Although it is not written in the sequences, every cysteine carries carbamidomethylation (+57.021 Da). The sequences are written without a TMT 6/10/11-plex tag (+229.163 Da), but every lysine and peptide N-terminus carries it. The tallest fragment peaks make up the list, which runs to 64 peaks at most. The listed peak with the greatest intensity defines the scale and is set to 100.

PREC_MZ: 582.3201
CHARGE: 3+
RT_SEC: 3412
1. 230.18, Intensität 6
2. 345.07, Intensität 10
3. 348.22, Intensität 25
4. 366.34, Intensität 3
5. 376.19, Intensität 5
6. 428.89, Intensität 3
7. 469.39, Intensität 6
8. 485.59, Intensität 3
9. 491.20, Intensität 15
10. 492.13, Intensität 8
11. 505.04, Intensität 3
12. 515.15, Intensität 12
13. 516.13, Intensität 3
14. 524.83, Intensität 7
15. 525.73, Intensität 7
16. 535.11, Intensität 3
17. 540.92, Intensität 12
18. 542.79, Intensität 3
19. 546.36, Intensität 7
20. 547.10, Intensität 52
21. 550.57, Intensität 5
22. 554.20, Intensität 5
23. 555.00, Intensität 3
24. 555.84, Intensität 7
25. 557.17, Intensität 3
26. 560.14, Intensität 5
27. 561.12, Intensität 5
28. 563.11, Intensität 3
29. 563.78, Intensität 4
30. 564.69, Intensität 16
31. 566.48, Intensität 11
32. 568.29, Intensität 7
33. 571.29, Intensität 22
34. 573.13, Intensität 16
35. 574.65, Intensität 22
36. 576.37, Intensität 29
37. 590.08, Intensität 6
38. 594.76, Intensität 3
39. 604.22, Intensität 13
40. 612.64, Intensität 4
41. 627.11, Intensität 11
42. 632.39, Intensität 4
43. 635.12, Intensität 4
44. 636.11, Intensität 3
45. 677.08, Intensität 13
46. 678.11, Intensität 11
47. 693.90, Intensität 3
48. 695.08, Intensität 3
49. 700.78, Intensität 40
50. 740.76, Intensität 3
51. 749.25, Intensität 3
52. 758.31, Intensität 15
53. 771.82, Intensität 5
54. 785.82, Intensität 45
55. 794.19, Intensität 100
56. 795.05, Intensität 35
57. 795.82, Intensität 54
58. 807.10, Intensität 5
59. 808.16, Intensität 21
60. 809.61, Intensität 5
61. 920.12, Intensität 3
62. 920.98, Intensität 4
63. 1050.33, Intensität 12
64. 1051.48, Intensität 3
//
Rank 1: DFQGMLEYKR
Conf.: confident
Lower-ranked matches: -
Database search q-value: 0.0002 | Organism: Mus musculus | Precursor neutral mass: 1743.938 Da | Order taken from the database: L6-E7, Y8-K9
Assignments:
| m/z | ion |
|---|---|
| 345.07 | b1 |
| 348.22 | y3++ |
| 515.15 | y2-NH3 |
| 516.13 | y2-NH3 isotope |
| 563.11 | y7++ |
| 576.37 | prec-H2O+++ |
| 627.11 | y8++ |
| 677.08 | b4 |
| 700.78 | y9++ |
| 785.82 | b9++ |
| 808.16 | b5 |
| 1050.33 | b7 |
| 1051.48 | b7 isotope |

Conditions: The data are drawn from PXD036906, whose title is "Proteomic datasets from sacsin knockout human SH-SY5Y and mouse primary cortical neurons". The sample material stems from Mus musculus. Proteolytic enzyme: trypsin. The peptide ions were fragmented by CID. Low-resolution MS/MS; allow 0.5 m/z on fragment masses.